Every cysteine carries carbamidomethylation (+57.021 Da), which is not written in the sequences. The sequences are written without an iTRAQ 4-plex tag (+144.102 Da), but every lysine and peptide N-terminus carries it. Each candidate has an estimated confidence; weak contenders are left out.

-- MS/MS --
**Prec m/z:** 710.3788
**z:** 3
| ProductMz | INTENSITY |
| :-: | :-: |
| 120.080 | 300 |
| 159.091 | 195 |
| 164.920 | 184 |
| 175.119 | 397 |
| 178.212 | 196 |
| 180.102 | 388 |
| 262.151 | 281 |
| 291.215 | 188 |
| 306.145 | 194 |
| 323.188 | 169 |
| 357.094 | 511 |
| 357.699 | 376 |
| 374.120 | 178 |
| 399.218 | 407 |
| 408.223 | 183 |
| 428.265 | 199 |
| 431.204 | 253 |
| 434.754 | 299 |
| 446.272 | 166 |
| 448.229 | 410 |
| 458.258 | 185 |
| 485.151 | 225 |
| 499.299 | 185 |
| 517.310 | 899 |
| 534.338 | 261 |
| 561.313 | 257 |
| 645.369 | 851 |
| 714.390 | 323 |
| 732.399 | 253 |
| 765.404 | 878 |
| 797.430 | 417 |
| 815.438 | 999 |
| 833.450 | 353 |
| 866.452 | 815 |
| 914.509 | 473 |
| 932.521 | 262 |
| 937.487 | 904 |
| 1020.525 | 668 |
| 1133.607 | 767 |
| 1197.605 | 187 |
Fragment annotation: y1 +R (175.119), y2 +S (262.151), y3 +W (448.229), y4 +I (561.313), y6 +GF (765.404), y7 +T (866.452), y8 +A (937.487), y10 +LM(ox) (1197.605), b3 +LST (446.272), b4 +A (517.310), b5 +Q (645.369), b6 +S (732.399), b7 +T (833.450), b8 +V (932.521), y3-NH3 (431.204), y9-CH4SO (1020.525), y10-CH4SO (1133.607), b3-H2O (428.265), b4-H2O (499.299), b6-H2O (714.390), b7-H2O (815.438), b8-H2O (914.509), TGF internal (306.145), imm F (120.080), imm W (159.091)
Likeliest peptide: LSTAQSTVLM(ox)ATGFIWSR
Reliability: confident, 99%
Elemental formula: C92[13C]3H153N24[15N]O28S
Calculated monoisotopic mass: 2128.1109 Da
Intensity explained: 73%
Backbone bonds with an ion: 13 of 17
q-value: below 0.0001
From protein: Mitochondrial pyruvate carrier 2 (Mpc2, Q9D023)
Taxon: Mus musculus
Measured neutral mass: 2128.115 Da
Order not shown by the fragments: L1-T3, L9-M10, G13-F14

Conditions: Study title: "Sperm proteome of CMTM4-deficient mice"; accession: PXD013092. The sample under study is from Mus musculus. Conditions of this sample: material: sperm; itraq mix: Cmtm4 knockout and wild type. Proteins were proteolysed with trypsin. Spectra were acquired on Q Exactive.